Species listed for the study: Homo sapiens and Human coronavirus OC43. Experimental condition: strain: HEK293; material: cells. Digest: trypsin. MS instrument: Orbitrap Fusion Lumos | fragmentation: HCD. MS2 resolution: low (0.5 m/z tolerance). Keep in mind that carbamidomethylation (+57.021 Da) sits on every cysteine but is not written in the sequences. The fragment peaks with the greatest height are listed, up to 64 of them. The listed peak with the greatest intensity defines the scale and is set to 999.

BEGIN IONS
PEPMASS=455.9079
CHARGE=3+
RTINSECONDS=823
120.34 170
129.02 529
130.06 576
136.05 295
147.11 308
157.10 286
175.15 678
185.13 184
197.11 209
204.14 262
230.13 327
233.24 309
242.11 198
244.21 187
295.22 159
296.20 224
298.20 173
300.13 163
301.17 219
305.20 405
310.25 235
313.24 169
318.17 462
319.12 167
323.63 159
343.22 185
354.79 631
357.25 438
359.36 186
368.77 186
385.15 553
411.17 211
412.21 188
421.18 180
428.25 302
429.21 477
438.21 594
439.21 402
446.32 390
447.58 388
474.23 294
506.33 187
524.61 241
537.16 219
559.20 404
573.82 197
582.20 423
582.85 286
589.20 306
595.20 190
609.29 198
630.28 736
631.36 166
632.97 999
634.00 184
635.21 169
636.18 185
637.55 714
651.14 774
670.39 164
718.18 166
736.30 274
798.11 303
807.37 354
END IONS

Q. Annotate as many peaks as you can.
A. y1+ at 147.11, y2+ at 204.14, y4+ at 446.32, y5+ at 559.20, y6+ at 630.28, y11++ at 632.97, b4+ at 474.23, b6+ at 736.30, b6++ at 368.77, b7+ at 807.37, y1-H2O+ at 129.02, y4-H2O+ at 428.25, b2-H2O+ at 185.13, a2+ at 175.15, b3-H2O+ or y3-H2O+ at 300.13, y3+ or b3+ at 318.17, y9++ or b9++ at 524.61, y10++ or b10++ at 582.20, immonium Y at 136.05, y6+ M+1 at 631.36

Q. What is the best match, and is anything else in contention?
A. {"TTDRYVALQNGK": 0.99}

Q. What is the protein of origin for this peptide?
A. Serine/threonine-protein kinase MARK1 (MARK1, Q9P0L2, Homo sapiens), residues 510 to 521.

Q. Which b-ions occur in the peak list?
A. b4, b6 and b7.